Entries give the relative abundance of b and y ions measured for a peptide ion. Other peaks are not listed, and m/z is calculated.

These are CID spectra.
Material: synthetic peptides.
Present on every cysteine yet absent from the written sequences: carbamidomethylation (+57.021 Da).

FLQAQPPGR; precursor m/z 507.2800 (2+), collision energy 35
175.119 10 y1
261.160 70 b2
329.193 20 y3
377.204 160 y7^2
389.218 130 b3
426.246 999 y4
433.746 20 y8^2
460.255 120 b4
554.305 130 y5
588.314 599 b5
625.342 200 y6
685.367 10 b6
753.400 160 y7

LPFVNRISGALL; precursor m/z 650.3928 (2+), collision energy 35
211.144 30 b2
245.186 160 y2
316.223 30 y3
358.213 70 b3
373.245 30 y4
422.256 20 y8^2
457.281 110 b4
460.277 110 y5
464.274 30 b8^2
471.790 340 y9^2
492.785 30 b9^2
528.303 869 b10^2
545.324 70 y10^2
571.324 649 b5
573.361 110 y6
584.846 999 b11^2
593.851 799 y11^2
727.425 150 b6
729.462 70 y7
840.509 300 b7
843.505 290 y8
927.541 210 b8
942.573 270 y9
984.562 60 b9
1055.600 519 b10
1089.641 240 y10
1168.684 50 b11
1186.694 30 y11

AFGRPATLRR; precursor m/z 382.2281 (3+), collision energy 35
175.119 413 y1
216.621 17 b4^2
219.113 207 b2
222.656 52 y3^2
273.180 86 y4^2
300.666 34 b6^2
331.220 69 y2
351.190 34 b7^2
357.224 362 y6^2
432.235 86 b4
435.275 34 y7^2
444.304 86 y3
463.786 999 y8^2
485.783 740 b9^2
529.288 448 b5
537.320 758 y9^2
545.352 52 y4
600.325 34 b6
701.373 17 b7
713.442 34 y6
814.457 34 b8

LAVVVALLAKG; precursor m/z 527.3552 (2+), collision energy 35
185.128 40 b2
204.134 40 y2
275.171 40 y3
284.197 50 b3
383.265 90 b4
388.255 50 y4
435.295 30 y9^2
470.813 30 y10^2
482.334 160 b5
489.839 999 b10^2
501.340 40 y5
553.371 120 b6
572.377 60 y6
666.455 210 b7
671.445 110 y7
770.513 100 y8
779.539 110 b8
850.576 310 b9
869.582 100 y9
940.619 10 y10

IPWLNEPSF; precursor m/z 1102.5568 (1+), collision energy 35
350.171 50 y3
397.223 130 b3
479.214 20 y4
510.307 70 b4
593.257 10 y5
624.350 80 b5
706.341 90 y6
753.393 999 b6
850.446 40 b7
892.420 140 y7
937.478 120 b8
989.473 200 y8

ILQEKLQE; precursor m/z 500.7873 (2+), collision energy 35
148.060 70 y1
227.175 430 b2
259.153 30 y4^2
276.119 30 y2
355.234 190 b3
387.703 719 y6^2
389.203 70 y3
427.261 260 b7^2
444.245 290 y7^2
484.277 180 b4
517.298 100 y4
612.372 30 b5
646.341 350 y5
725.456 80 b6
774.399 999 y6
853.514 270 b7
887.483 40 y7

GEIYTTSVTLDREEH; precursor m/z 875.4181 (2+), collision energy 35
285.119 35 y2
300.155 58 b3
414.162 35 y3
450.215 12 y7^2
463.219 46 b4
543.265 23 y9^2
564.266 23 b5
570.263 523 y4
593.789 23 y10^2
644.312 256 y11^2
665.314 58 b6
668.841 35 b12^2
685.290 325 y5
725.844 546 y12^2
733.362 23 b13^2
752.346 186 b7
782.386 639 y13^2
797.883 372 b14^2
798.374 476 y6
846.907 256 y14^2
851.415 105 b8
899.422 999 y7
952.462 23 b9
998.490 325 y8
1065.546 35 b10
1085.522 534 y9
1180.573 105 b11
1186.570 511 y10
1287.618 383 y11
1336.674 128 b12
1450.681 93 y12
1465.717 267 b13
1594.760 767 b14

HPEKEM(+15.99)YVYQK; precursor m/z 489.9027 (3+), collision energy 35
235.119 40 b2
438.235 30 y3
515.737 20 b8^2
537.303 20 y4
552.773 30 y8^2
597.268 50 b9^2
617.295 40 y9^2
661.298 70 b10^2
665.821 999 y10^2
700.366 20 y5

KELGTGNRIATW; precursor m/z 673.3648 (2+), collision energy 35
205.097 109 y1
258.145 109 b2
306.145 291 y2
371.229 164 b3
377.182 36 y3
428.250 145 b4
459.743 109 y8^2
485.277 127 b9^2
488.254 18 y9^2
490.266 54 y4
520.796 509 b10^2
529.298 145 b5
544.796 109 y10^2
571.320 999 b11^2
586.320 36 b6
609.317 145 y11^2
646.367 272 y5
700.362 145 b7
760.410 109 y6
817.432 454 y7
856.464 91 b8
918.479 254 y8
969.548 164 b9
975.501 672 y9
1040.585 327 b10
1088.585 854 y10
1141.632 91 b11
1217.627 563 y11

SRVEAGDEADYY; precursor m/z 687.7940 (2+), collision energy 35
244.140 10 b2
345.145 130 y2
458.212 10 b9^2
460.171 20 y3
472.251 80 b4
515.725 100 b10^2
531.209 30 y4
543.289 60 b5
597.257 999 b11^2
600.310 20 b6
660.251 30 y5
715.337 70 b7
832.300 20 y7
844.380 100 b8
903.337 60 y8
915.417 160 b9
1030.444 440 b10
1032.379 20 y9
1131.448 20 y10
1193.507 210 b11